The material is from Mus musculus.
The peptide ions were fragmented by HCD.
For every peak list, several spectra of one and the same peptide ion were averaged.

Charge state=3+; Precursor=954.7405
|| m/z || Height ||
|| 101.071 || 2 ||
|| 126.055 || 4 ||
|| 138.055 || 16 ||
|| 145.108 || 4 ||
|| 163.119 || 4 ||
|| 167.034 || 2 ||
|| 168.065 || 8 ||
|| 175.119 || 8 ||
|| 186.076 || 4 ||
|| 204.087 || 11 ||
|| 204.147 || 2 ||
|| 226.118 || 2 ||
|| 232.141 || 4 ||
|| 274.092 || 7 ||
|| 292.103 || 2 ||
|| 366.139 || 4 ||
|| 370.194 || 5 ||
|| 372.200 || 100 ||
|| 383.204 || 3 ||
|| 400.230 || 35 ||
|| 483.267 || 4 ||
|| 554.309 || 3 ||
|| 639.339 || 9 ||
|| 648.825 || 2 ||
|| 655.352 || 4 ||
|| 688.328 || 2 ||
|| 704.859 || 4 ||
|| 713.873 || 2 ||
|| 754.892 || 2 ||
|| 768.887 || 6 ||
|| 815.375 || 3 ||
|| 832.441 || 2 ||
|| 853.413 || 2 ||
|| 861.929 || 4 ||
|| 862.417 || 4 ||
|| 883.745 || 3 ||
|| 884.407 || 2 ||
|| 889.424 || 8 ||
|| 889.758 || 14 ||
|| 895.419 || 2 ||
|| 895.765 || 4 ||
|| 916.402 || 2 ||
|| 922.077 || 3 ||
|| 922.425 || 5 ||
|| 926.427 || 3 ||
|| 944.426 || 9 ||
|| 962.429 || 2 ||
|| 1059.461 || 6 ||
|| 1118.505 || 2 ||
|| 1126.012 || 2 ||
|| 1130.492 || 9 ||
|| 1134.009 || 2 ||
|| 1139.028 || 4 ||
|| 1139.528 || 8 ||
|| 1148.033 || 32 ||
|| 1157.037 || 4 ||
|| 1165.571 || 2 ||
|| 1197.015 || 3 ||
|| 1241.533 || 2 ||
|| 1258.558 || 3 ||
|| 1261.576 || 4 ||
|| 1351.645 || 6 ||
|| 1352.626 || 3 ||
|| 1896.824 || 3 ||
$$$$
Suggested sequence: [iTRAQ4plex]-SGT[Phospho]PPRPGSVTNMQADEC[Carbamidomethyl]TAT[Phospho]PQR
ID confidence: 0.95
Not ruled out: none found
Elemental formula: C106[13C]3H182N35[15N]O46P2S2
Calculated monoisotopic mass: 2861.1997 Da
Matched intensity: 61%
Taxon: Mus musculus
Peak identities:
101.071  imm(Q)
145.108  whole tag
175.119  y1
204.147  a1
226.118  internal PQ
232.141  b1
372.200  b3-H3PO4
383.204  y3-NH3
400.230  y3
483.267  y4-H3PO4
554.309  y5-H3PO4
639.339  b12-H3PO4²⁺
655.352  y6-H3PO4
688.328  b12²⁺
704.859  b13-H3PO4²⁺
768.887  b14-H3PO4²⁺
815.375  y7-H3PO4
922.077  prec-H3PO4³⁺
922.425  prec-H3PO4³⁺+i
944.426  y8-H3PO4
1059.461  y9-H3PO4
1130.492  y10-H3PO4
1148.033  y21-H3PO4²⁺
1197.015  y21²⁺
1258.558  y11-H3PO4